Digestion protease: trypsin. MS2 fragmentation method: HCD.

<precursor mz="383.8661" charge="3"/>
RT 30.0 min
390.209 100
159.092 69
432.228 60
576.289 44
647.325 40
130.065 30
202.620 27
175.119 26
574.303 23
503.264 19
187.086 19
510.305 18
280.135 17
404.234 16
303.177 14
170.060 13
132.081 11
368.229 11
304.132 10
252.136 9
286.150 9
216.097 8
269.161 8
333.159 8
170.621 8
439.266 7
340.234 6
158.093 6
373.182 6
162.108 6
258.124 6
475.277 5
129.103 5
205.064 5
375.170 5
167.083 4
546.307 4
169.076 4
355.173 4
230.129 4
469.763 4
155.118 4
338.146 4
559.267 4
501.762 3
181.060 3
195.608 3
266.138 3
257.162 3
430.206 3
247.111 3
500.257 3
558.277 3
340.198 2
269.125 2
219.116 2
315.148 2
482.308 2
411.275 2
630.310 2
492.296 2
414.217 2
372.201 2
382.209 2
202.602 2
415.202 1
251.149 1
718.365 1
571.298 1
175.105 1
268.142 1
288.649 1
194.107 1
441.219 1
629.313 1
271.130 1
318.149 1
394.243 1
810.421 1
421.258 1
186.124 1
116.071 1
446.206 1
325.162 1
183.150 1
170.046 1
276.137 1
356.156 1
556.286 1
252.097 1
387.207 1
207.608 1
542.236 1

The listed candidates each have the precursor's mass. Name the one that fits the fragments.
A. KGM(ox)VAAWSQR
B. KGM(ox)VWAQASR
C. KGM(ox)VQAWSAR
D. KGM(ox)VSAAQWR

(A)
The b and y ions that match come to 15 for A, 6 for B, 6 for C and 6 for D.

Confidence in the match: near certain
Assigned peaks: y1 at 175.119, y2 at 303.177, y3 at 390.209, y3^2+ at 195.608, y4 at 576.289, y4^2+ at 288.649, y5 at 647.325, y6 at 718.365, b2 at 186.124, b3 at 333.159, b3^2+ at 167.083, b4 at 432.228, b5 at 503.264, b5^2+ at 252.136, b6 at 574.303, y1-17 at 158.093, y2-17 at 286.150, y3-18 at 372.201, y3-17 at 373.182, y4-18 at 558.277, y4-17 at 559.267, y4-17^2+ at 280.135, y5-18 at 629.313, b3-64 at 269.161, b3-18 at 315.148, b4-64 at 368.229, b4-18 at 414.217, b4-17 at 415.202, b5-64 at 439.266, b6-64 at 510.305, b6-18 at 556.286, a4 at 404.234, a6 at 546.307, internal GM(ox) at 205.064, internal SQ at 216.097, internal M(ox)V-28 at 219.116, internal AW-28 at 230.129, internal M(ox)V at 247.111, internal AW at 258.124, internal GM(ox)V at 304.132, internal M(ox)VA at 318.149, internal GM(ox)VA at 375.170, Imm-W at 159.092